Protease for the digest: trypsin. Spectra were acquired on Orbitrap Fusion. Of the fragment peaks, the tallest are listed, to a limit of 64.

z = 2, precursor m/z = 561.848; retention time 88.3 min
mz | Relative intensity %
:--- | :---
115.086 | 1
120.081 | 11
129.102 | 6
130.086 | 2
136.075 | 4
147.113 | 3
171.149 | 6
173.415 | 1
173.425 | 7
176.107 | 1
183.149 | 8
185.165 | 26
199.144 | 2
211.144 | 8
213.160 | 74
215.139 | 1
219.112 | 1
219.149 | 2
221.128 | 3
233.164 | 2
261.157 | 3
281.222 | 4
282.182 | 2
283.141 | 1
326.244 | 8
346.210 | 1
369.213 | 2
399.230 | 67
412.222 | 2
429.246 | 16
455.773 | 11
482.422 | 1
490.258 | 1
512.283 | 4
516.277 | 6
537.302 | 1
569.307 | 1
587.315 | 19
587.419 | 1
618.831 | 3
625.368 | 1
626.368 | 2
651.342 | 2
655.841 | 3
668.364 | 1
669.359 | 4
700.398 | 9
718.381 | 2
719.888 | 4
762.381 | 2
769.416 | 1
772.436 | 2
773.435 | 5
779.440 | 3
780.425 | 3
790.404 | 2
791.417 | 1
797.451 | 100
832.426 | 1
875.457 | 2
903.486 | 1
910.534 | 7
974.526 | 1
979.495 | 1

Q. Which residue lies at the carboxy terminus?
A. It is lysine (K).

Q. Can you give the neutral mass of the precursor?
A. 1121.681 Da, calculated as (m/z − 1.00728) × 2.

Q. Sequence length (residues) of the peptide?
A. Peptide length = 11 residues.

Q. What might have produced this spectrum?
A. VLIPLASPANK
Estimated probability: 99%

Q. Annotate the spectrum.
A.
y1-H2O	129.102
y1-NH3	130.086
y1	147.113
internal-IP-CO	183.149
a2	185.165
internal-IP	211.144
b2	213.160
y2	261.157
internal-PLA	282.182
internal-PAN	283.141
b3	326.244
internal-PLAS	369.213
y8++	399.230
y4-NH3	412.222
y4	429.246
y9++	455.773
y5	516.277
internal-PLASPA	537.302
y6-H2O	569.307
y6	587.315
y7	700.398
y8-H2O	779.440
y8-NH3	780.425
y8	797.451
y9	910.534

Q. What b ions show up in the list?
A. b2 and b3.

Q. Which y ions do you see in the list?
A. y1, y2, y4, y5, y6, y7, y8 and y9.

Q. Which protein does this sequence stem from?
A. NADPH-dependent 2,4-dienoyl-CoA reductase/sulfur reductase-like enzyme/rhodanese-related sulfurtransferase (ABID13_001851, A0ABV2FW16, Enterocloster citroniae), residues 290 to 300 (shared; other genes: 2).

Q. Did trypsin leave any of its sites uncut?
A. Zero missed sites.